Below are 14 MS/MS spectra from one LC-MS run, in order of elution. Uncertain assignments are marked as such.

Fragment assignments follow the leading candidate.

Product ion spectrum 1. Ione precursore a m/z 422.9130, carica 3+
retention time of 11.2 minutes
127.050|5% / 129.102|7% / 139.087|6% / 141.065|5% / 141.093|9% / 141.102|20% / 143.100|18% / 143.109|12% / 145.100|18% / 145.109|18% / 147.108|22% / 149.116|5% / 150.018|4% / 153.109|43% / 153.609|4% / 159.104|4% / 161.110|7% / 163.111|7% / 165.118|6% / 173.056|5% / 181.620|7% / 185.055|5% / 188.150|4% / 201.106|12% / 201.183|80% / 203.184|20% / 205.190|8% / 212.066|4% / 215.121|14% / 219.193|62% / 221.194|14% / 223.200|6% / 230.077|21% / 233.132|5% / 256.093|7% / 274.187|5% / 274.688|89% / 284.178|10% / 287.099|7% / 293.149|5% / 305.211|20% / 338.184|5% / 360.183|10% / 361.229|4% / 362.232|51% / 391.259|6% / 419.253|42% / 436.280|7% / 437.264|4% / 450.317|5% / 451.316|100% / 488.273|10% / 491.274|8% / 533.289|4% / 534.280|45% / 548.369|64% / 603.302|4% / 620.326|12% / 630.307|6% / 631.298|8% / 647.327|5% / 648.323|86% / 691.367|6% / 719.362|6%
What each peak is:
451.316: y1
548.369: y2
274.688: y2^2
362.232: b1
419.253: b2
534.280: b3
648.323: b4
719.362: b5
630.307: b4-H2O
631.298: b4-NH3
391.259: a2
620.326: a4
691.367: a5
173.056: int GN(deam)
230.077: int N(deam)N
287.099: int GN(deam)N
305.211: tag ion
Proposed peptide: (itraq8)-GGN(deam)NAPK(itraq8), probability 95%; or (itraq8)-GGNN(deam)APK(itraq8), probability 5%
Calculated monoisotopic mass: 1265.7189 Da
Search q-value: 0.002
Protein's organism: Microcystis aeruginosa
Observed mass: 1265.717 Da
Residues the ladder does not order: none

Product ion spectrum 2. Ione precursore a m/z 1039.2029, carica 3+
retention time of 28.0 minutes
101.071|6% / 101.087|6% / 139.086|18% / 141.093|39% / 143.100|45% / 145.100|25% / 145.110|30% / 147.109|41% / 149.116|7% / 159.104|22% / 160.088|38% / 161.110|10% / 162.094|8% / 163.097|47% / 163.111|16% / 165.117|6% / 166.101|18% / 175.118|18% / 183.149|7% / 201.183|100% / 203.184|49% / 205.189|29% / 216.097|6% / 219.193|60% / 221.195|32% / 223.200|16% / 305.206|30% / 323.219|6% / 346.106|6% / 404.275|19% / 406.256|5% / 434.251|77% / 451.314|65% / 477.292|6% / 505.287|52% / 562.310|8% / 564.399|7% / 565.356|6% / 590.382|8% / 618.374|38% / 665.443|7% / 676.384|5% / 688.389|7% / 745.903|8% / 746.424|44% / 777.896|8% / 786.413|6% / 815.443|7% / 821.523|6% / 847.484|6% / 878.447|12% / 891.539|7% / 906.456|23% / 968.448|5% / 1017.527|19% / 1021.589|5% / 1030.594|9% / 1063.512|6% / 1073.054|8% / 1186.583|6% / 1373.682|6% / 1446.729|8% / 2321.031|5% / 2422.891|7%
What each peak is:
451.314: y1
564.399: y2
665.443: y3
891.539: y5
777.896: y11^2
434.251: b1
505.287: b2
618.374: b3
746.424: b4
906.456: b5
745.903: y11-CH4SO^2
406.256: a1
477.292: a2
590.382: a3
1017.527: p-CH4SO^3
101.071: imm. Q
Proposed peptide: (itraq8)-EALQC(cam)PTLVEDDRTGM(ox)SPETLK(itraq8) at M+1, probability 90%
Calculated monoisotopic mass: 3113.5834 Da
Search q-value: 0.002
Protein's organism: Microcystis aeruginosa
Observed mass: 3114.587 Da (M+1 peak)
Residues the ladder does not order: P6-D11, D12-S17, P18-E19

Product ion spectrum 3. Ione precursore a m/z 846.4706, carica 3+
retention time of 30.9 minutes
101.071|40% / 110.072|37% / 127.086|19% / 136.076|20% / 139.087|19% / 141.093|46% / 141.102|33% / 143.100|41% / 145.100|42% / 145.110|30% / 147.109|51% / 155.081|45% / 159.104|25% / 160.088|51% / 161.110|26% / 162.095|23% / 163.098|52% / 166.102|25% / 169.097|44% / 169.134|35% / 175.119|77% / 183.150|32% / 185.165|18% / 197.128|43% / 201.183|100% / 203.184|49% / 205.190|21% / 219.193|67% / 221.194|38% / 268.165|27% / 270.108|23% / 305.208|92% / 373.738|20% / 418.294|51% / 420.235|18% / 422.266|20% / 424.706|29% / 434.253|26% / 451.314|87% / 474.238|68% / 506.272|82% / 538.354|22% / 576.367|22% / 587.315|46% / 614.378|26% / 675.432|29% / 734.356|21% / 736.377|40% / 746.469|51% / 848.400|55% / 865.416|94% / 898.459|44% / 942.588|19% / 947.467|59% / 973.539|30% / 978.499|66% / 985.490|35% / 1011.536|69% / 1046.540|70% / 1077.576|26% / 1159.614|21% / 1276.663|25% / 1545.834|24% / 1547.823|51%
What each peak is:
451.314: y1
614.378: y2
1011.536: y6
506.272: y6^2
434.253: b1
734.356: b4
848.400: b5
947.467: b6
1046.540: b7
1159.614: b8
420.235: y4-H2O^2
268.165: int GPL
270.108: int PGD
101.071: imm. Q
136.076: imm. Y
305.208: tag ion
Proposed peptide: (itraq8)-EGQDNVVIVGPLPGDQYK(itraq8) at M+1, probability 99%
Calculated monoisotopic mass: 2535.3794 Da
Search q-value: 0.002
Protein's organism: Microcystis aeruginosa
Observed mass: 2536.390 Da (M+1 peak)
Residues the ladder does not order: G2-D4, V9-L12, P13-Q16

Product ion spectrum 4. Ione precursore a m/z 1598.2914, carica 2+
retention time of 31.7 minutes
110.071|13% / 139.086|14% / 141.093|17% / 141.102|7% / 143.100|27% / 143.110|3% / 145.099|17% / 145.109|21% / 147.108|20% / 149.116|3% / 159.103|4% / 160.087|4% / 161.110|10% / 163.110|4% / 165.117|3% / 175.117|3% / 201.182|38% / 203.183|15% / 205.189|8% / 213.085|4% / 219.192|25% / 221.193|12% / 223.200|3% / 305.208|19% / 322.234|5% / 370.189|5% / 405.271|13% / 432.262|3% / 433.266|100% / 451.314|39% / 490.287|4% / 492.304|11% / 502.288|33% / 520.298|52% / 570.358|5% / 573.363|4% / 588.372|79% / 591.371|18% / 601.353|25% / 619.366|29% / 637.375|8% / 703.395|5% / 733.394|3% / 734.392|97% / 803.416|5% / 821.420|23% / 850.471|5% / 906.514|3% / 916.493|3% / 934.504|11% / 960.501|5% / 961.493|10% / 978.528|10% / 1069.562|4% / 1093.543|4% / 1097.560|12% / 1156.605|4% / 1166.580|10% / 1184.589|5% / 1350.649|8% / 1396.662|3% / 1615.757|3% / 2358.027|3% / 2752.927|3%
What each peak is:
451.314: y1
588.372: y2
703.395: y3
850.471: y4
978.528: y5
1093.543: y6
1350.649: y9
433.266: b1
520.298: b2
619.366: b3
734.392: b4
821.420: b5
934.504: b6
1097.560: b7
1184.589: b8
1396.662: b10
570.358: y2-H2O
960.501: y5-H2O
961.493: y5-NH3
502.288: b2-H2O
601.353: b3-H2O
803.416: b5-H2O
916.493: b6-H2O
1166.580: b8-H2O
405.271: a1
492.304: a2
591.371: a3
906.514: a6
1156.605: a8
213.085: int PD
110.071: imm. H
305.208: tag ion
Proposed peptide: (itraq8)-QSVN(deam)SIYSPDLATYGAEDQFDHK(itraq8) at M+1, probability 90%
Calculated monoisotopic mass: 3193.5665 Da
Protein's organism: Microcystis aeruginosa
Observed mass: 3194.568 Da (M+1 peak)
Residues the ladder does not order: P9-D10, L11-Y14, G15-E17

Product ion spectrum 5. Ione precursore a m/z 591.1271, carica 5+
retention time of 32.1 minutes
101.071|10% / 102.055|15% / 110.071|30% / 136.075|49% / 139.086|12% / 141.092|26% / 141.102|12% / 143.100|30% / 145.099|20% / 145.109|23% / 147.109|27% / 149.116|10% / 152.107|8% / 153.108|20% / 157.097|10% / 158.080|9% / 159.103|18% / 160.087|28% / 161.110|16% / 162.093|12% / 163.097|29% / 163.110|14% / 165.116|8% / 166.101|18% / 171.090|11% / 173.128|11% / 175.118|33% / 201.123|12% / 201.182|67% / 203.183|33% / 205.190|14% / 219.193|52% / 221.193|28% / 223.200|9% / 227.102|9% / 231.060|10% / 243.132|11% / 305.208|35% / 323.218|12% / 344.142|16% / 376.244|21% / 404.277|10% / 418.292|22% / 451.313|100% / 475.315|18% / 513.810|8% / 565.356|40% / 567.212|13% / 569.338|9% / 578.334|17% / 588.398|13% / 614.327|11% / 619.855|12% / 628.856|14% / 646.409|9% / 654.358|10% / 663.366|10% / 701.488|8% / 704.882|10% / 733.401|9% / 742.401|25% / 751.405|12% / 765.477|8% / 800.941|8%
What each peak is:
451.313: y1
565.356: y2
765.477: y4
376.244: b1
475.315: b2
588.398: b3
701.488: b4
513.810: b7^2
578.334: b8^2
628.856: b9^2
751.405: b12^2
800.941: b13^2
619.855: b9-H2O^2
663.366: b10-H2O^2
742.401: b12-H2O^2
344.142: int LN(deam)D
102.055: imm. E
110.071: imm. H
305.208: tag ion
Proposed peptide: (itraq8)-AVIITHSETSTGVLN(deam)DLESINK(itraq8) at M+1, probability 85%
Calculated monoisotopic mass: 2949.6120 Da
Protein's organism: Microcystis aeruginosa
Observed mass: 2950.599 Da (M+1 peak)
Residues the ladder does not order: T5-S7, S10-G12, L14-E18, S19-I20

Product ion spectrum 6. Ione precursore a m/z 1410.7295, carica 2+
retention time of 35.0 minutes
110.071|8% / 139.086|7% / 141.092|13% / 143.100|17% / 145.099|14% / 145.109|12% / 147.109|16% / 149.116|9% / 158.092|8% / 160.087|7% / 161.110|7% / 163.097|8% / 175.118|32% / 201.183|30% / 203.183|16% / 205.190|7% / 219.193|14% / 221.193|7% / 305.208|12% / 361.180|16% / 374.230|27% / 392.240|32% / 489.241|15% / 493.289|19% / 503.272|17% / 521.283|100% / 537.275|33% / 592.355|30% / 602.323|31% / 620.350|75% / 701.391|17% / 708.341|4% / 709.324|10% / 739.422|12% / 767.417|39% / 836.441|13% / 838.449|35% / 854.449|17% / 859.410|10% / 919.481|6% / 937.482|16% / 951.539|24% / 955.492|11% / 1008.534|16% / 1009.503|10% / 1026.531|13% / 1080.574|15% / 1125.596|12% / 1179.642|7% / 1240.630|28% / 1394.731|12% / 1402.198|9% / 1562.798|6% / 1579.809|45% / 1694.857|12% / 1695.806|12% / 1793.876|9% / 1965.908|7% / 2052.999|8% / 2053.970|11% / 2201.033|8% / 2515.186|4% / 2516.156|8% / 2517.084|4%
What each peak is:
175.118: y1
361.180: y3
489.241: y4
602.323: y5
701.391: y6
838.449: y7
951.539: y8
1080.574: y9
1179.642: y10
1394.731: y12
1579.809: y14
1694.857: y15
1793.876: y16
2052.999: y19
392.240: b1
521.283: b2
620.350: b3
767.417: b4
854.449: b5
955.492: b6
1026.531: b7
1125.596: b8
1240.630: b9
158.092: y1-NH3
1562.798: y14-NH3
503.272: b2-H2O
836.441: b5-H2O
937.482: b6-H2O
1008.534: b7-H2O
493.289: a2
592.355: a3
739.422: a4
110.071: imm. H
Proposed peptide: (itraq8)-SEVFSTAVDGQTNVEIHVLQGER at M+1, probability 99%
Calculated monoisotopic mass: 2818.4404 Da
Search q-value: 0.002
Protein's organism: Microcystis aeruginosa
Observed mass: 2819.444 Da (M+1 peak)
Residues the ladder does not order: G10-Q11, T12-N13, G21-E22

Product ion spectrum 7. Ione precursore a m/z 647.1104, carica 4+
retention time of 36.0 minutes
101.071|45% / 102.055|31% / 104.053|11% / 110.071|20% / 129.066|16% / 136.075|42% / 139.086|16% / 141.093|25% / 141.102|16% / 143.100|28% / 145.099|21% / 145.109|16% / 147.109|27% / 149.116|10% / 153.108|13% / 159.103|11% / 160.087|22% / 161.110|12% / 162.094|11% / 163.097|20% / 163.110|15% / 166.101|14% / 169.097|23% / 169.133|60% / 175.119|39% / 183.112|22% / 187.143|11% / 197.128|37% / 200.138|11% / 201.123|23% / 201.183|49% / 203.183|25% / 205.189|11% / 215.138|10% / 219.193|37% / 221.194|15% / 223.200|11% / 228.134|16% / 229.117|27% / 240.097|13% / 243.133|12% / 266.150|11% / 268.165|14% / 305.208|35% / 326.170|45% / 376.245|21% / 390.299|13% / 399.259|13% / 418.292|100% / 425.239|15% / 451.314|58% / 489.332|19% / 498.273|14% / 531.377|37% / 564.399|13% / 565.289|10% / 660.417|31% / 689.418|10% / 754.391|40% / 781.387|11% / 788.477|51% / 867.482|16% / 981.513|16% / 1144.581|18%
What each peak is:
175.119: y1
498.273: y4
754.391: y7
867.482: y8
981.513: y9
1144.581: y10
418.292: b1
531.377: b2
660.417: b3
788.477: b4
425.239: y8-H2O^2
390.299: a1
326.170: int PVE
101.071: imm. Q
102.055: imm. E
110.071: imm. H
136.075: imm. Y
305.208: tag ion
Proposed peptide: (itraq8)-ILEQVQPVEVYNLGAQSHVR at M+2, probability 95%
Calculated monoisotopic mass: 2582.4123 Da
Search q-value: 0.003
Protein's organism: Microcystis aeruginosa
Observed mass: 2584.412 Da (M+2 peak)
Residues the ladder does not order: V5-V10, G14-Q16, S17-V19

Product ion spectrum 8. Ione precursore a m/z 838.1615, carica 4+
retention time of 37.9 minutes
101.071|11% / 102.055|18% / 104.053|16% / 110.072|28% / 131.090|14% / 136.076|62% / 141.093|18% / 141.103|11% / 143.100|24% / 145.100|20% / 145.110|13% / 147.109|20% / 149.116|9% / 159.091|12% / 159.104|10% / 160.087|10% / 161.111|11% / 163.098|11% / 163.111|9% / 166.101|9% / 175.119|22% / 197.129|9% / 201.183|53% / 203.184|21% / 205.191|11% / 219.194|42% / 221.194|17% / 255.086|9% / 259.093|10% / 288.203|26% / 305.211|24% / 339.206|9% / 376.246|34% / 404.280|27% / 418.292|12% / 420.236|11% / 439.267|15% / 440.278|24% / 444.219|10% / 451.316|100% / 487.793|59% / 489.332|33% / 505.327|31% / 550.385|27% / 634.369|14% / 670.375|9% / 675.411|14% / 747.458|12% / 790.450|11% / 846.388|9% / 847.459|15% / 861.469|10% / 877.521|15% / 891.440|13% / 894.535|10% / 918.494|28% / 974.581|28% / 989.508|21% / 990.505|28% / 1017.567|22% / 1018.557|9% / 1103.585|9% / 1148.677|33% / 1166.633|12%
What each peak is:
451.316: y1
550.385: y2
404.280: b1
505.327: b2
989.508: b6
102.055: imm. E
104.053: imm. M
110.072: imm. H
136.076: imm. Y
305.211: tag ion
990.505: b6 iso1
Proposed peptide: (itraq8)-VTPEEEMEGLDVGEHGMEAYSGFVK(itraq8) at M+1, probability 60%
Observed mass: 3348.617 Da (M+1 peak)

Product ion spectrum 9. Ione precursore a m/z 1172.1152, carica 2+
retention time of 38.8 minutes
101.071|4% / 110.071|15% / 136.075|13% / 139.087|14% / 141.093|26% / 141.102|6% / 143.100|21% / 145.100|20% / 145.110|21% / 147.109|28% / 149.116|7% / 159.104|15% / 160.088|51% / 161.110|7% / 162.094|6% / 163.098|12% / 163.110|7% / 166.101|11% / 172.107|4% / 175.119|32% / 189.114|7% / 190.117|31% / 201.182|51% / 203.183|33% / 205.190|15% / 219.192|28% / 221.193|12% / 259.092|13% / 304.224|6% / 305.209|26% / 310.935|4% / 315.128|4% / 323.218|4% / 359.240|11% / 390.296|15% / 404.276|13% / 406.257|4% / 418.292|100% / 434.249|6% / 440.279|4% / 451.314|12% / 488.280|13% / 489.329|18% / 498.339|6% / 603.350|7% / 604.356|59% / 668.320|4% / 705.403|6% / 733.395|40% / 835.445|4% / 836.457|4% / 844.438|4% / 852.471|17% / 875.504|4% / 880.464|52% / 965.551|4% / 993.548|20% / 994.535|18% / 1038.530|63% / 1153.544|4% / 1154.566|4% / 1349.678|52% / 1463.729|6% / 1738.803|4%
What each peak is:
175.119: y1
359.240: y3
488.280: y4
844.438: y7
1038.530: y9
1153.544: y10
1349.678: y12
418.292: b1
489.329: b2
604.356: b3
733.395: b4
880.464: b5
993.548: b6
390.296: a1
705.403: a4
852.471: a5
965.551: a6
259.092: int EE
110.071: imm. H
305.209: tag ion
Proposed peptide: (itraq8)-LADEFIPVN(deam)GHNLEELAR at M+1, probability 90%
Calculated monoisotopic mass: 2341.2221 Da
Protein's organism: Microcystis aeruginosa
Observed mass: 2342.216 Da (M+1 peak)
Residues the ladder does not order: P7-V8, G10-H11, N12-E14, L16-A17

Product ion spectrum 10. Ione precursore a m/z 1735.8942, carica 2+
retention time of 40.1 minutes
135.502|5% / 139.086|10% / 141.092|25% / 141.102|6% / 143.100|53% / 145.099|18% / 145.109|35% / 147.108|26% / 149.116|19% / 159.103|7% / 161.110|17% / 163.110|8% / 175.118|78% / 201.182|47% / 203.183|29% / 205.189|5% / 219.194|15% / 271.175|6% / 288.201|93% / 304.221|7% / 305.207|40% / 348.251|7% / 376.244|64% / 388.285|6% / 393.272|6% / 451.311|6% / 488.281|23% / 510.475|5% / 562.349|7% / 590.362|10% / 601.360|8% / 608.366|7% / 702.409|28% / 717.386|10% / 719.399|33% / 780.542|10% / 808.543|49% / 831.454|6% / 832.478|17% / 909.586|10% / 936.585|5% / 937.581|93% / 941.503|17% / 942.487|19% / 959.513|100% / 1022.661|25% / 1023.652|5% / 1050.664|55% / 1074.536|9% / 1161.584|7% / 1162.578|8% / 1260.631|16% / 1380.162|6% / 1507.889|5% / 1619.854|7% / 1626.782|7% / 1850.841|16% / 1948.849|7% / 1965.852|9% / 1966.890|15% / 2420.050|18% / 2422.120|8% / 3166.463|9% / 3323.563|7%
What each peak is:
175.118: y1
288.201: y2
488.281: y4
601.360: y5
702.409: y6
831.454: y7
959.513: y8
1074.536: y9
1161.584: y10
1260.631: y11
1850.841: y16
1965.852: y17
2420.050: y21
376.244: b1
808.543: b2
937.581: b3
1050.664: b4
271.175: y2-NH3
941.503: y8-H2O
942.487: y8-NH3
1948.849: y17-NH3
348.251: a1
780.542: a2
909.586: a3
562.349: int K(itraq8)E
1162.578: y10 iso1
Proposed peptide: (itraq8)-AK(itraq8)ELPELDDDFAQEVSDQETIAELR at M+1, probability 95%
Calculated monoisotopic mass: 3468.7721 Da
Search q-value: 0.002
Protein's organism: Microcystis aeruginosa
Observed mass: 3469.774 Da (M+1 peak)
Residues the ladder does not order: P5-D8, D10-E14, A22-E23

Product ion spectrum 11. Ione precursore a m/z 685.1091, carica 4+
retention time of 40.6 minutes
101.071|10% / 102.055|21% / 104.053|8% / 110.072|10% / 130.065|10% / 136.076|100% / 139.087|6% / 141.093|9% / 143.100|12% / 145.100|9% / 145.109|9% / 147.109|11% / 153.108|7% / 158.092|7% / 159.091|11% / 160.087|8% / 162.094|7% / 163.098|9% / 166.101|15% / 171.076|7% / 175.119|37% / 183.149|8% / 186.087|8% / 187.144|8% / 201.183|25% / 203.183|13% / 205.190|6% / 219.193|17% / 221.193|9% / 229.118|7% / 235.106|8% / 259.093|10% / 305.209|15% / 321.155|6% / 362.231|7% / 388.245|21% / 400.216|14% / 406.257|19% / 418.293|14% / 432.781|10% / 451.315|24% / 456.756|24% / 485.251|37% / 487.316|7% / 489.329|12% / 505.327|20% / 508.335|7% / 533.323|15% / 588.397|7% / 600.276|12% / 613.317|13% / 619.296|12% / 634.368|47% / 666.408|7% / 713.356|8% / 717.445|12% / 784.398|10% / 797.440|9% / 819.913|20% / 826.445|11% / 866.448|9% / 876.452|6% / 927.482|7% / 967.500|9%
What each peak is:
175.119: y1
485.251: y3
600.276: y4
713.356: y5
826.445: y6
613.317: y9^2
784.398: y12^2
819.913: y13^2
876.452: y14^2
406.257: b1
505.327: b2
634.368: b3
797.440: b4
158.092: y1-NH3
321.155: y2-NH3
487.316: b2-H2O
866.448: b5-H2O
967.500: b6-H2O
186.087: int AN
229.118: int VE
400.216: int TLAN
101.071: imm. Q
102.055: imm. E
136.076: imm. Y
Proposed peptide: (itraq8)-TVEYSTLANIDRQDLIDFYR at M+1, probability 99%
Calculated monoisotopic mass: 2735.4073 Da
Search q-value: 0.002
Protein's organism: Microcystis aeruginosa
Observed mass: 2736.407 Da (M+1 peak)
Residues the ladder does not order: S5-T6, N9-D11, R12-D14, F18-Y19

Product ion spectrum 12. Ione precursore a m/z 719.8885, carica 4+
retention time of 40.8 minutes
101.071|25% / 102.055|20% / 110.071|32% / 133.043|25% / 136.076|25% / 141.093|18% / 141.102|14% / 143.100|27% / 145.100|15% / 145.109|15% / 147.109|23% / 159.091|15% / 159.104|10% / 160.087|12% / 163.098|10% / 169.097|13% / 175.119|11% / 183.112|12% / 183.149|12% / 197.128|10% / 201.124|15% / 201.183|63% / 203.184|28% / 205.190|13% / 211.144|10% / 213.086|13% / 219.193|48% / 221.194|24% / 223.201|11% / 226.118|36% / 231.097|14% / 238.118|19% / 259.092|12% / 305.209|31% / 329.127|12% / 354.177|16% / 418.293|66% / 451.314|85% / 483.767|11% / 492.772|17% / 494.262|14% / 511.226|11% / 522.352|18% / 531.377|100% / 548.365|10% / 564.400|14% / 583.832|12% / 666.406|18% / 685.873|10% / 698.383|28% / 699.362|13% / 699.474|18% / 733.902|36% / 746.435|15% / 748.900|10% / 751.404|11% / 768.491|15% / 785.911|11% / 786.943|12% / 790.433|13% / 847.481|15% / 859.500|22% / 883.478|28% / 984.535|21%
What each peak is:
451.314: y1
548.365: y2
418.293: b1
531.377: b2
699.474: b4
859.500: b5
746.435: y4-H2O
847.481: y5-H2O
984.535: y6-H2O
492.772: y6-H2O^2
685.873: y10-H2O^2
785.911: y12-H2O^2
329.127: int PAC(cam)
102.055: imm. E
110.071: imm. H
133.043: imm. C(cam)
305.209: tag ion
Proposed peptide: (itraq8)-LLPAC(cam)VTEVAEGMVVHTDTPK(itraq8) at M+1, probability 65%
Observed mass: 2875.525 Da (M+1 peak)

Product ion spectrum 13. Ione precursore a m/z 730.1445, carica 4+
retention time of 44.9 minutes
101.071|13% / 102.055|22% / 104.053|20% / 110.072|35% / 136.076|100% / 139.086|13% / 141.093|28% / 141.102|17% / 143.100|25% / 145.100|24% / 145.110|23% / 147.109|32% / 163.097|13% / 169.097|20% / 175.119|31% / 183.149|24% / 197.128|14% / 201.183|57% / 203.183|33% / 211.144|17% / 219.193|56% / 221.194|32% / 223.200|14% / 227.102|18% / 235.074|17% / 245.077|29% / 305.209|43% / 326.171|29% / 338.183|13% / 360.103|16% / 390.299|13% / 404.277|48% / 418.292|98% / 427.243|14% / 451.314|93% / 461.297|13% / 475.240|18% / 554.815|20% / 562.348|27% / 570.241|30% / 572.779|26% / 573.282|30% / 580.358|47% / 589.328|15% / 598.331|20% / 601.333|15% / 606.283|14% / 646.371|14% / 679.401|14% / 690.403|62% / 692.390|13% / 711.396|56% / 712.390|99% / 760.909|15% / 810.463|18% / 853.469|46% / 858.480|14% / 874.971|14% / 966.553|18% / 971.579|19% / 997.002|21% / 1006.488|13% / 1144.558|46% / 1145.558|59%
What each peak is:
451.314: y1
580.358: y2
711.396: y3
810.463: y4
418.292: b1
858.480: b5
971.579: b6
554.815: b7^2
598.331: b8^2
712.390: b10^2
760.909: b11^2
874.971: b13^2
997.002: b15^2
562.348: y2-H2O
589.328: b8-H2O^2
390.299: a1
326.171: int IDP
360.103: int DED
570.241: int PLDED
102.055: imm. E
104.053: imm. M
110.072: imm. H
305.209: tag ion
Proposed peptide: (itraq8)-LPDEVLHSIDPLDEDLVMEK(itraq8) at M+2, probability 99%
Calculated monoisotopic mass: 2914.5459 Da
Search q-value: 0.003
Protein's organism: Microcystis aeruginosa
Observed mass: 2916.549 Da (M+2 peak)
Residues the ladder does not order: P2-V5, I9-D10, L12-D13, E14-D15

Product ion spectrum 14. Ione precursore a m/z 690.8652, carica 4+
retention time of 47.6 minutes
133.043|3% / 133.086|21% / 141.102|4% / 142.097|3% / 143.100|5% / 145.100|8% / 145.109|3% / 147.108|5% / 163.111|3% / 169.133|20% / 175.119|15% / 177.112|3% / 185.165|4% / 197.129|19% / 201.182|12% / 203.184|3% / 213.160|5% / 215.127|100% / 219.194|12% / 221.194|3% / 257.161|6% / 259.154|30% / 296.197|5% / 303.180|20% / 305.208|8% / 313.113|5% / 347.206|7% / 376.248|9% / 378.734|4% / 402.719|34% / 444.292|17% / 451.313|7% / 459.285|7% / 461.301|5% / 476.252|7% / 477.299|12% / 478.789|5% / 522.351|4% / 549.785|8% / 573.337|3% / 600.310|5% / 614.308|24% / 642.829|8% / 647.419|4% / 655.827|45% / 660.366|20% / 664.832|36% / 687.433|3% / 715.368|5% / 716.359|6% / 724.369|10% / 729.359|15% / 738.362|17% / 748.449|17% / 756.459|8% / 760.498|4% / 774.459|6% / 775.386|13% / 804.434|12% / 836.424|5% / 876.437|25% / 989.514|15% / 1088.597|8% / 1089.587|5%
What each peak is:
175.119: y1
444.292: y4
573.337: y5
660.366: y6
775.386: y7
876.437: y8
989.514: y9
1088.597: y10
804.434: b4
402.719: b4^2
476.252: b5^2
549.785: b6^2
614.308: b7^2
664.832: b8^2
738.362: b9^2
836.424: b11^2
257.161: y2-NH3
655.827: b8-H2O^2
729.359: b9-H2O^2
169.133: int PV-CO
185.165: int VL-CO
197.129: int PV
213.160: int VL
296.197: int PVV
Proposed peptide: (itraq8)-RMPN(deam)FFETFPVVLTDSEGIVR at M+1, probability 90%
Calculated monoisotopic mass: 2758.4307 Da
Protein's organism: Microcystis aeruginosa
Observed mass: 2759.432 Da (M+1 peak)
Residues the ladder does not order: R1-N4, P10-V11, G18-V20

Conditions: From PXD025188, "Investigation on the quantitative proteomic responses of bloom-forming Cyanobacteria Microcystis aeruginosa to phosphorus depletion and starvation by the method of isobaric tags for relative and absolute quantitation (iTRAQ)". The sample was taken from Microcystis aeruginosa. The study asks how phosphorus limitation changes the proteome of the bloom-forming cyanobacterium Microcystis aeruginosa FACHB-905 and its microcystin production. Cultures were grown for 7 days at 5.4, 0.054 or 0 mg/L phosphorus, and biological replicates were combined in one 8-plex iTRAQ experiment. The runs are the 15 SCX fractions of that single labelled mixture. Conditions of this sample: strain: FACHB-905; material: cells; medium: BG-11 with varied phosphorus; time: 7 days; mixed conditions: phosphorus 5.4 mg/L (2 replicates), 0.054 mg/L (3 replicates), 0 mg/L (3 replicates); fraction: SCX fraction 9. The enzyme used for digestion was trypsin. The spectra come from Q Exactive HF, and fragmentation was by HCD.